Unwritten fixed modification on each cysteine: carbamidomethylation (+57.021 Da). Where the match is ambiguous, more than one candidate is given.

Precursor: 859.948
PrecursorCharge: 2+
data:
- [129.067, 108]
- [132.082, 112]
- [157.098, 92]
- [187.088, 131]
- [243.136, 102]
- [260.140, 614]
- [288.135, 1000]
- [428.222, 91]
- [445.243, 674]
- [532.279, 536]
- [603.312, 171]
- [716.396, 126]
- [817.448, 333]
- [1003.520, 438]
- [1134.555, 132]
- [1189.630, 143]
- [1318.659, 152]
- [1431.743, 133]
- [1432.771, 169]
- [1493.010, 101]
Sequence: TWIESVWTLASPNSK
Confidence: 99%
Matched intensity: 84%
Bonds covered: 9 of 14
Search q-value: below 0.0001
Order taken from the database: T1-W2, S5-V6, P12-K15
Fragment matches: 243.136 = int. IE, 260.140 = a2, 288.135 = b2, 428.222 = y4-NH3, 445.243 = y4, 532.279 = y5, 603.312 = y6, 716.396 = y7, 817.448 = y8, 1003.520 = y9, 1189.630 = y11, 1318.659 = y12, 1431.743 = y13

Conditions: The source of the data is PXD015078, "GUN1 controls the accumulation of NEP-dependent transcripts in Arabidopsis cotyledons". Taxon: Arabidopsis thaliana. The digesting enzyme was trypsin. Acquisition was done on Q Exactive.